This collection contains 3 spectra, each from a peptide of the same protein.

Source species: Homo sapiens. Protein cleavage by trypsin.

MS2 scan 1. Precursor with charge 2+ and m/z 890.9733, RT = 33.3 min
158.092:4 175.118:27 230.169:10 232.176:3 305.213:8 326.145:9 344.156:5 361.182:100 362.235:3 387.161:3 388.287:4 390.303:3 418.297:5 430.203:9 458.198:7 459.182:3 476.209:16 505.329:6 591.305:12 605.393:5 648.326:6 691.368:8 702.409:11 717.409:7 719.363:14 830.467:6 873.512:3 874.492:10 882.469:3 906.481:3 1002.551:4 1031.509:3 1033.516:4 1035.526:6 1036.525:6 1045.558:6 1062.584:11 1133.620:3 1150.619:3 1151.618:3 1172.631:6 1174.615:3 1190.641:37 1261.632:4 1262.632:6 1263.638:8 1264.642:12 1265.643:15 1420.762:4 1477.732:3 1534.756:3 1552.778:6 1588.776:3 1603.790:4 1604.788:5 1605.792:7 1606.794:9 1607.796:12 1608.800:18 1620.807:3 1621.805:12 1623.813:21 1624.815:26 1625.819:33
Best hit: (tmtpro)-GNDGAPGK(tmtpro)N(deam)GER [almost certain]
Annotation:
m/z 158.092: y1-NH3+
m/z 175.118: y1+
m/z 305.213: intact tag
m/z 344.156: y3-NH3+
m/z 361.182: y3+
m/z 362.235: b1+
m/z 458.198: y4-H2O+
m/z 459.182: y4-NH3+
m/z 476.209: y4+
m/z 591.305: b3+
m/z 648.326: b4+
m/z 691.368: a5+
m/z 702.409: int PGK(tmtpro)N(deam)
m/z 719.363: b5+
m/z 1045.558: y7-NH3+
m/z 1062.584: y7+
m/z 1133.620: y8+
m/z 1172.631: y9-H2O+
m/z 1190.641: y9+
m/z 1420.762: b9+

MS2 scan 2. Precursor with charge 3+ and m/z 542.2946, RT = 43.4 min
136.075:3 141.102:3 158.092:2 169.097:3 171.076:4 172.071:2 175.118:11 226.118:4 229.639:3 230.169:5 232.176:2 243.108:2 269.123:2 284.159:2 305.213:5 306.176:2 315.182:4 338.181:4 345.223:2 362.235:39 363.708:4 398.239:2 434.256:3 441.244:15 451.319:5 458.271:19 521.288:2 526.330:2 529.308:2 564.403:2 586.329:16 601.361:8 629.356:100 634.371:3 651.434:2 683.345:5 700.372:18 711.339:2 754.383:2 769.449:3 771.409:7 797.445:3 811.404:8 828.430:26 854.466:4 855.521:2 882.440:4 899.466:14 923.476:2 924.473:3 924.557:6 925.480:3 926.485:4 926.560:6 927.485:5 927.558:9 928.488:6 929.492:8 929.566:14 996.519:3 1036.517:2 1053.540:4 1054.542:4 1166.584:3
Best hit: (tmtpro)-GPP(ox)GPAGANGAP(ox)GLR [highly likely]
Annotation:
m/z 141.102: int PA-CO
m/z 158.092: y1-NH3+
m/z 169.097: int PA
m/z 171.076: int P(ox)G
m/z 172.071: int NG
m/z 175.118: y1+
m/z 226.118: int GPA
m/z 229.639: y4++
m/z 243.108: int GAN
m/z 284.159: int P(ox)GL
m/z 305.213: intact tag
m/z 345.223: y3+
m/z 362.235: b1+
m/z 441.244: y4-NH3+
m/z 458.271: y4+
m/z 529.308: y5+
m/z 586.329: y6+
m/z 601.361: a4+
m/z 629.356: b4+
m/z 683.345: y7-NH3+
m/z 700.372: y7+
m/z 754.383: y8-NH3+
m/z 769.449: a6+
m/z 771.409: y8+
m/z 797.445: b6+
m/z 811.404: y9-NH3+
m/z 828.430: y9+
m/z 854.466: b7+
m/z 882.440: y10-NH3+
m/z 899.466: y10+
m/z 996.519: y11+
m/z 1036.517: y12-NH3+
m/z 1053.540: y12+
m/z 1054.542: y12+ 13C
m/z 1166.584: y13+

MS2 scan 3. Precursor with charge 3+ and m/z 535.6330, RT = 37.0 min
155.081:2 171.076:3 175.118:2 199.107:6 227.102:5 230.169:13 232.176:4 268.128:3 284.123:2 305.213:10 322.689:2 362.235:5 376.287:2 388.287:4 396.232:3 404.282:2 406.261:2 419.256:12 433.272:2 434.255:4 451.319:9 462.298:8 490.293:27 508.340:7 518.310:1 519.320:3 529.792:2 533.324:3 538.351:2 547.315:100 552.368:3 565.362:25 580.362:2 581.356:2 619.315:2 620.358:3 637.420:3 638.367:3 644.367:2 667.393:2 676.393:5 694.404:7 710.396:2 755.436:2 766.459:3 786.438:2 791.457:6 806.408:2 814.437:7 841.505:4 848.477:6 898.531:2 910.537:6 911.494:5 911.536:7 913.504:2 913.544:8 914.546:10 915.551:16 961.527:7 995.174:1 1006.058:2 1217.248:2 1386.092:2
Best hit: (tmtpro)-GGAGPP(ox)GPEGGK(tmtpro) [highly likely]
Annotation:
m/z 155.081: int GP
m/z 171.076: int P(ox)G
m/z 199.107: int PE-CO
m/z 227.102: int PE
m/z 268.128: int GPP(ox)
m/z 284.123: int GPE
m/z 305.213: intact tag
m/z 362.235: b1+
m/z 396.232: y5++
m/z 419.256: b2+
m/z 451.319: y1+
m/z 462.298: a3+
m/z 490.293: b3+
m/z 508.340: y2+
m/z 519.320: a4+
m/z 529.792: y8++
m/z 547.315: b4+
m/z 565.362: y3+
m/z 644.367: b5+
m/z 676.393: y4-H2O+
m/z 694.404: y4+
m/z 786.438: a7+
m/z 791.457: y5+
m/z 814.437: b7+
m/z 848.477: y6+
m/z 911.494: b8+
m/z 961.527: y7+

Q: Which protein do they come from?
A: Collagen alpha-1(III) chain (COL3A1, P02461).

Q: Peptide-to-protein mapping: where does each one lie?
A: GPPGPAGANGAPGLR (414-428), GNDGAPGKNGER (585-596), GGAGPPGPEGGK (696-707).

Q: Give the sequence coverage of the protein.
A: Together they cover 39 out of 1466 residues (3%).